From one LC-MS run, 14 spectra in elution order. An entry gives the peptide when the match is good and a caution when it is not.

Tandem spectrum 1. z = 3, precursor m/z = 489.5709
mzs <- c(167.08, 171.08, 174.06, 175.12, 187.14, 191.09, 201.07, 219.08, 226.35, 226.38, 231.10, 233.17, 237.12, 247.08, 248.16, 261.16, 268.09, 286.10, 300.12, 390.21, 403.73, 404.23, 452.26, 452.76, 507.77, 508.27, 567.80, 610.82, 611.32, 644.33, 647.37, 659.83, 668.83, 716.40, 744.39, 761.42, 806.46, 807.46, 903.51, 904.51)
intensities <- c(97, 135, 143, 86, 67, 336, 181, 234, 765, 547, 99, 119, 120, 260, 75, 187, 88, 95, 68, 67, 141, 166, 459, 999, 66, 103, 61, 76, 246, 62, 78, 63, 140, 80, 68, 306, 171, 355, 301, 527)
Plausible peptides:
- MDSTEPPYSQK(me2)R [0.35]
Ion assignments:
- y1 +R, 175.12
- y6, 806.46
- y6²⁺, 403.73
- y7 +P, 903.51
- y7²⁺, 452.26
- y10²⁺ +STE, 610.82
- b2 +MD, 247.08
- y8-H2O²⁺, 507.77
- y8-NH3²⁺, 508.27
- a2, 219.08

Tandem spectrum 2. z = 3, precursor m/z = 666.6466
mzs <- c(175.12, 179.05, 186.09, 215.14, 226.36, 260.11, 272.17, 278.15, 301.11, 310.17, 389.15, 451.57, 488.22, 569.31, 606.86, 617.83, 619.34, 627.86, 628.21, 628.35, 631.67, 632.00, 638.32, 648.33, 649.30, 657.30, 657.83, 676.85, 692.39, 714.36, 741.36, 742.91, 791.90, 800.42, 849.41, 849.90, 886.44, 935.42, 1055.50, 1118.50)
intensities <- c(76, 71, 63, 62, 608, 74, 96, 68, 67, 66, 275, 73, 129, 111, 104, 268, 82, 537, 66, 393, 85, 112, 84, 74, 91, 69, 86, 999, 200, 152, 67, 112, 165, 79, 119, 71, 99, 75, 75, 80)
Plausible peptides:
- GAGDDTEPPAAPARPRS(ph)PR [0.80]
Ion assignments:
- y1 +R, 175.12
- y2 +P, 272.17
- y12²⁺, 676.85
- y13²⁺ +E, 741.36
- y14²⁺ +T, 791.90
- y15²⁺ +D, 849.41
- y17²⁺ +GD, 935.42
- b3 +GAG, 186.09
- b4 +D, 301.11
- y12-H3PO4²⁺, 627.86
- y13-H3PO4²⁺, 692.39
- y14-H3PO4²⁺, 742.91
- y15-H3PO4²⁺, 800.42
- y17-H3PO4²⁺, 886.44
- b7-H2O, 628.21

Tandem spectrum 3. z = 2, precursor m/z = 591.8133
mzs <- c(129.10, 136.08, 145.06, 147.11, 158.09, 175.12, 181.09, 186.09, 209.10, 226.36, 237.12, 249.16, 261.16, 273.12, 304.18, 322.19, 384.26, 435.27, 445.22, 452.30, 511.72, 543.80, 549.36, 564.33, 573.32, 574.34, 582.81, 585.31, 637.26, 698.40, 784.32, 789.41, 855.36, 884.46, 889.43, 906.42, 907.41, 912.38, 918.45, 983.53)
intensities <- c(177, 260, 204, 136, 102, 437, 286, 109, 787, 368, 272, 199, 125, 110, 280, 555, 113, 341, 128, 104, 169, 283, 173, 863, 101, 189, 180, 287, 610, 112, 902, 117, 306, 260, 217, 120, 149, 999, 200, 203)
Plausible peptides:
- QAVGELPQANR [0.85]
Share of listed intensity explained: 14%
Ion assignments:
- y1 +R, 175.12
- y5, 585.31
- y6 +L, 698.40
- y8 +GE, 884.46
- y9 +V, 983.53
- y1-NH3, 158.09
- prec-H2O²⁺, 582.81

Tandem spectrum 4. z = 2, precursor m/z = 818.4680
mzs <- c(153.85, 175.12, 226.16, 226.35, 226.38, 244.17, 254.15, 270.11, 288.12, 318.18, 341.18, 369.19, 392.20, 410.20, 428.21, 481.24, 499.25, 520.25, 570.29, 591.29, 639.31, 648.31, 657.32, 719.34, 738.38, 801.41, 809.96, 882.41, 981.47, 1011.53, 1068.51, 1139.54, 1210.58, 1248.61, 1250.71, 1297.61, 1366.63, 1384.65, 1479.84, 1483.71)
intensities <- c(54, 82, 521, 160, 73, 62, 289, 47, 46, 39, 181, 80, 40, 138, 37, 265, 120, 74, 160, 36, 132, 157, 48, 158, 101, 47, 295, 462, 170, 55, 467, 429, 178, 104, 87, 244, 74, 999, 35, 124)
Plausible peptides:
- RLLLEQGAAVAQPNR [0.60]
Ion assignments:
- y1 +R, 175.12
- y10, 1011.53
- y14, 1479.84
- b12, 1250.71
- y3-NH3, 369.19
- y7-NH3, 738.38
- prec-NH3²⁺, 809.96

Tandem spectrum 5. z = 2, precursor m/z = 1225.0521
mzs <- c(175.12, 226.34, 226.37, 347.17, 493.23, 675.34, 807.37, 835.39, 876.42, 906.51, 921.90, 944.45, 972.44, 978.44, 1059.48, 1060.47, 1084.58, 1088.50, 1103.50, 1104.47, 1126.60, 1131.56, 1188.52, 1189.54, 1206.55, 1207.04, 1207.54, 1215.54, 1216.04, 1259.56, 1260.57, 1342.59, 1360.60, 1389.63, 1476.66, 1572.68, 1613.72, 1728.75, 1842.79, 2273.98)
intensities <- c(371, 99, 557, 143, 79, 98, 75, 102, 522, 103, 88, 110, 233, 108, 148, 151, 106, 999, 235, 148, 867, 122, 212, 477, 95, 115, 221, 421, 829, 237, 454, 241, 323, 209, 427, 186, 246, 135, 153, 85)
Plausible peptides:
- IESYLNDHSEATPDSNGSALGDR with an M+1 precursor [0.99]
Share of listed intensity explained: 75%
Ion assignments:
- y1 +R, 175.12
- y3 +GD, 347.17
- y7, 675.34
- y9 +SN, 876.42
- y11 +PD, 1088.50
- y12 +T, 1189.54
- y13 +A, 1260.57
- y14 +E, 1389.63
- y15 +S, 1476.66
- y16 +H, 1613.72
- y16²⁺, 807.37
- y17 +D, 1728.75
- y18 +N, 1842.79
- y18²⁺, 921.90
- y19²⁺ +L, 978.44
- y21²⁺ +SY, 1103.50
- b4, 493.23
- b7 +LND, 835.39
- b8 +H, 972.44
- b9 +S, 1059.48
- b10 +E, 1188.52
- b11 +A, 1259.56
- b12 +T, 1360.60
- b14 +PD, 1572.68
- b22, 2273.98
- b12-H2O, 1342.59
- a8, 944.45
- prec-H2O²⁺, 1215.54
- prec-NH3²⁺, 1216.04

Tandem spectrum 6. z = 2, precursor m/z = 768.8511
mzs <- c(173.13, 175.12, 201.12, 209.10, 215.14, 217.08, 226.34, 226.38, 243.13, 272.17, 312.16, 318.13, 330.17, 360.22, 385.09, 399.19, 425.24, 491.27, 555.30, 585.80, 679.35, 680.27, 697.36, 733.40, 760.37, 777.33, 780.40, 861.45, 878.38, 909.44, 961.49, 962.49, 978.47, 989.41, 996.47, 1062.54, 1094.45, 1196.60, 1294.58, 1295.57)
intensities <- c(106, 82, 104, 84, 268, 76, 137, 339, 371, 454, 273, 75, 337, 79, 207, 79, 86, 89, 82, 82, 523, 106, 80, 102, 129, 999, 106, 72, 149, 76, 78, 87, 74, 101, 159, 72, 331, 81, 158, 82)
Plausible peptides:
- LESLSETPGPSS(ph)PR [0.90]
- LESLSETPGPS(ph)SPR [0.05]
The fragments leave the site open.
Share of listed intensity explained: 74%
Ion assignments for the first candidate:
- y1 +R, 175.12
- y2 +P, 272.17
- y6, 680.27
- y7 +P, 777.33
- y8 +T, 878.38
- y10 +SE, 1094.45
- y12 +SL, 1294.58
- b2 +LE, 243.13
- b3 +S, 330.17
- b7, 760.37
- y7-H3PO4, 679.35
- y8-H3PO4, 780.40
- y9-H3PO4, 909.44
- y9-H2O, 989.41
- y10-H3PO4, 996.47
- y12-H3PO4, 1196.60
- b3-H2O, 312.16
- b4-H2O, 425.24
- a2, 215.14
- internal-SL-CO, 173.13
- internal-SL, 201.12
- internal-ES, 217.08
- internal-SET, 318.13

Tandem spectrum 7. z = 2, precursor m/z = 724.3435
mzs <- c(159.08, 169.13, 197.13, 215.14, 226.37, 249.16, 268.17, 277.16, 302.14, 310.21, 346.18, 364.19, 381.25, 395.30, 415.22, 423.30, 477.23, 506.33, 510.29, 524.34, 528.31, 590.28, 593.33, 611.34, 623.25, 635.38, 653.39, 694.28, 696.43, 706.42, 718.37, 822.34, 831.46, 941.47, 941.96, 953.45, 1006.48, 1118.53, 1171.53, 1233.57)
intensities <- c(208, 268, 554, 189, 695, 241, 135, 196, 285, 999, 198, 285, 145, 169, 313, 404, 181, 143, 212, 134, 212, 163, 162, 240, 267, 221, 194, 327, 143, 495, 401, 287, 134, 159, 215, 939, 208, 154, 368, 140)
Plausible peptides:
- IYSMPGYTC(cam)SIR [0.55]
Ion assignments:
- y8, 953.45
- y8²⁺, 477.23
- y10 +SM, 1171.53
- b2 +IY, 277.16
- b3 +S, 364.19
- b3-H2O, 346.18
- a2, 249.16

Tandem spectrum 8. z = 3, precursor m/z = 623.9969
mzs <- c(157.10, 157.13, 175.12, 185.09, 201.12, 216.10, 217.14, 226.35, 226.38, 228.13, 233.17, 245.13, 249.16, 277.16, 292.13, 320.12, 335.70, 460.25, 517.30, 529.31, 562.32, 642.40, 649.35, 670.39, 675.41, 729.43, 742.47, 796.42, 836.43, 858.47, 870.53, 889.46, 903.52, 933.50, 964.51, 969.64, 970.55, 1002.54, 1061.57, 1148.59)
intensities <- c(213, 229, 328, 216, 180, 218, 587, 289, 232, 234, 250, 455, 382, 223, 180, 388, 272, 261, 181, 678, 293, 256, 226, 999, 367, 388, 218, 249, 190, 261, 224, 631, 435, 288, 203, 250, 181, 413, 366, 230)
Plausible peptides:
- FRPFTFSQSTPIGLDR with an M+1 precursor [0.90]
Share of listed intensity explained: 21%
Ion assignments:
- y1 +R, 175.12
- y4 +GLD, 460.25
- y6 +PI, 670.39
- y6²⁺, 335.70
- y8 +ST, 858.47
- b5, 649.35
- b6 +F, 796.42

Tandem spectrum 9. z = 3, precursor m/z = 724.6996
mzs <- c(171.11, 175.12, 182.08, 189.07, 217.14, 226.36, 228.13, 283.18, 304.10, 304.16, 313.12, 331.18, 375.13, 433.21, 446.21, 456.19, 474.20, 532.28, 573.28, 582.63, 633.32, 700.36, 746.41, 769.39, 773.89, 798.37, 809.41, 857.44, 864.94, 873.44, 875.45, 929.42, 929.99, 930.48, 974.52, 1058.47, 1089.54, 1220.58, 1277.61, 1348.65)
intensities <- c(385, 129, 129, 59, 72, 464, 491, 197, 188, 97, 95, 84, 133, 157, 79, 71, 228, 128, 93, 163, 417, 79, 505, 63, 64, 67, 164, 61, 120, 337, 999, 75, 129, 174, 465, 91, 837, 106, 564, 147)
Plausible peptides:
- QRPSAEELLTHHFAQLMY with an M+1 precursor [0.90]
Share of listed intensity explained: 15%
Ion assignments:
- y1 +Y, 182.08
- y2 +M, 313.12
- b7, 798.37
- b12²⁺, 700.36
- b13²⁺ +F, 773.89
- b14²⁺ +A, 809.41
- b15²⁺ +Q, 873.44
- b16²⁺ +L, 929.99
- b15-NH3²⁺, 864.94
- b16²⁺ M+1, 930.48

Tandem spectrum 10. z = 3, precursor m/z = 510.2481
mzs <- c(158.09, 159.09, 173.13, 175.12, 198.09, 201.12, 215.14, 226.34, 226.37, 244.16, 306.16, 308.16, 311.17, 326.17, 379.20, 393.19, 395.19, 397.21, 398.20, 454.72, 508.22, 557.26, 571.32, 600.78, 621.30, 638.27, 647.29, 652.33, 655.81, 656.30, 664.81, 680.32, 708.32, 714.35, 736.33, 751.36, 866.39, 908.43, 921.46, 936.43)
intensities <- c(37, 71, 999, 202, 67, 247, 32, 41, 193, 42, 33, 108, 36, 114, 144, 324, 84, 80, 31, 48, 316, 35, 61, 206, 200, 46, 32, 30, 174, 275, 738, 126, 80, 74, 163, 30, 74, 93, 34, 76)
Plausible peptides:
- TVQSLEIDLDSMR with a sodium ion in place of a proton (+21.982 Da) (unlocalised) [0.90]
Ion assignments:
- y1 +R, 175.12
- y2 +M, 306.16
- y3 +S, 393.19
- y4 +D, 508.22
- y5 +L, 621.30
- y6 +D, 736.33
- y9²⁺ +LE(na)I, 557.26
- y10²⁺ +S, 600.78
- y11²⁺ +Q, 664.81
- y12²⁺ +V, 714.35
- b2 +TV, 201.12
- b6, 680.32
- b8 +ID, 908.43
- y1-NH3, 158.09
- y11-H2O²⁺, 655.81
- y11-NH3²⁺, 656.30
- b3-H2O, 311.17
- b4-H2O, 398.20
- a2, 173.13
- a6, 652.33

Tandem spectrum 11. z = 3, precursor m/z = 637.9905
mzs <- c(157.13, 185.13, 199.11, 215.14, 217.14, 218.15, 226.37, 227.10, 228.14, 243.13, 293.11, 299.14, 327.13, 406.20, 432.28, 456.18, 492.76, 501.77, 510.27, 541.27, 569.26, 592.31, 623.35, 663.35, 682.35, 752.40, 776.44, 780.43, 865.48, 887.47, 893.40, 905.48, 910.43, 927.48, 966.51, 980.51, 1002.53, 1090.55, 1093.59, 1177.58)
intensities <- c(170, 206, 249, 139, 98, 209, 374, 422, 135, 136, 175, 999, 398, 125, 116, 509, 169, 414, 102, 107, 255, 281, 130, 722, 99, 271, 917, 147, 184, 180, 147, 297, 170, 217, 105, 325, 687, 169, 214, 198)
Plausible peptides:
- YYEILNNPELAC(cam)TLAK [0.99]
Share of listed intensity explained: 76%
Ion assignments:
- y2 +AK, 218.15
- y4 +TL, 432.28
- y5 +C(cam), 592.31
- y6 +A, 663.35
- y7 +L, 776.44
- y8 +E, 905.48
- y9 +P, 1002.53
- y9²⁺, 501.77
- b2 +YY, 327.13
- b3 +E, 456.18
- b4 +I, 569.26
- b5 +L, 682.35
- b7 +NN, 910.43
- y8-H2O, 887.47
- y9-H2O²⁺, 492.76
- b7-NH3, 893.40
- a2, 299.14
- internal-LA-CO, 157.13
- internal-LA, 185.13
- internal-PE-CO, 199.11
- internal-TL, 215.14
- internal-PE, 227.10
- internal-LN, 228.14
- internal-EI, 243.13
- internal-YE, 293.11
- internal-YEI, 406.20

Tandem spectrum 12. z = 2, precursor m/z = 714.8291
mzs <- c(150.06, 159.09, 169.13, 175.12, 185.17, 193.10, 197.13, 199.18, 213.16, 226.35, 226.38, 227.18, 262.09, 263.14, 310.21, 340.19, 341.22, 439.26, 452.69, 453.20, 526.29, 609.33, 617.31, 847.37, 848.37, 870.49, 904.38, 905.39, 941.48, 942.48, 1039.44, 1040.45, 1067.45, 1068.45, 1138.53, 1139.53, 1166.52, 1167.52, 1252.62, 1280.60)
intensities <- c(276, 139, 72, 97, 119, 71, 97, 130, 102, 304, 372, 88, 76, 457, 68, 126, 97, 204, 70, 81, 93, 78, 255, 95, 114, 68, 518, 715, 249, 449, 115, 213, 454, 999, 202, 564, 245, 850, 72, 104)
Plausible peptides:
- RDDMESLGYVLM [0.85]
Share of listed intensity explained: 30%
Ion assignments:
- y1 +M, 150.06
- y2 +L, 263.14
- b7, 847.37
- b8 +G, 904.38
- b8²⁺, 452.69
- b9 +Y, 1067.45
- b10 +V, 1166.52
- y10-H2O, 1139.53
- a10, 1138.53

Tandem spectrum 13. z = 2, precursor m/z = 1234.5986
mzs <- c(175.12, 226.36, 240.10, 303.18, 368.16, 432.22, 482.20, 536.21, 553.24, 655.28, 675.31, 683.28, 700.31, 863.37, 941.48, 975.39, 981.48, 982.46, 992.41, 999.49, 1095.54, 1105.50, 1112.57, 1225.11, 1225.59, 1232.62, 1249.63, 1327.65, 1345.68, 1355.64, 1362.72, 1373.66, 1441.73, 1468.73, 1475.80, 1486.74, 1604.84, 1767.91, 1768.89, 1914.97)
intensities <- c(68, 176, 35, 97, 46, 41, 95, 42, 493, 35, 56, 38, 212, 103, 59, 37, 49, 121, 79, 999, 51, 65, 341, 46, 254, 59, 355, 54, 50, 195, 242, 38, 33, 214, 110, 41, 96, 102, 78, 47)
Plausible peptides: unassigned

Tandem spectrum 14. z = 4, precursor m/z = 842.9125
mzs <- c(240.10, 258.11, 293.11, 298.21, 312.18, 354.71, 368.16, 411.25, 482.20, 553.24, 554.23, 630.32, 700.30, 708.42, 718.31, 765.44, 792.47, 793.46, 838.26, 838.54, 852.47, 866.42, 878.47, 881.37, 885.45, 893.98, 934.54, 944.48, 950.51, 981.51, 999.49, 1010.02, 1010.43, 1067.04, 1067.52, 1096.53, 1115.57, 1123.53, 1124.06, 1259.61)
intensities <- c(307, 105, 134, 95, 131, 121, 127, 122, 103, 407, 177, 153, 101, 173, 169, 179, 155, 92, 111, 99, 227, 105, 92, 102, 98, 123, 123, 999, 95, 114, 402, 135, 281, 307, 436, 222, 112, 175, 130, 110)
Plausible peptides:
- EQQNAFYEILNMPNLNEEQRN(deam)GFIQSLK [0.65]
- EQQNAFYEILNMPN(deam)LNEEQRNGFIQSLK [0.10]
- EQQNAFYEILNMPNLN(deam)EEQRNGFIQSLK [0.05]
The fragments leave the site open.
Ion assignments for the first candidate:
- y7, 792.47
- y16²⁺, 944.48
- y17²⁺ +M, 1010.02
- y18²⁺ +N, 1067.04
- b2 +EQ, 258.11
- b6, 718.31
- b7 +Y, 881.37
- b8 +E, 1010.43
- b9 +I, 1123.53
- b2-H2O, 240.10
- b3-H2O, 368.16
- b4-H2O, 482.20
- b5-H2O, 553.24
- b5-NH3, 554.23
- b6-H2O, 700.30
- internal-YE, 293.11

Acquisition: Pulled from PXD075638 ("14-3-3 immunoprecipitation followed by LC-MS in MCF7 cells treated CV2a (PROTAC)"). The sample was sourced from Homo sapiens. Pan-14-3-3 antibody immunoprecipitation from 1 mg lysate on protein A/G magnetic beads, on-bead trypsin digestion, C18 desalting; nanoLC C18 50 cm, 68 min gradient, Orbitrap Exploris 480, DDA HCD positive mode. Protease for the digest: trypsin. Instrument: Orbitrap Exploris 480, HCD.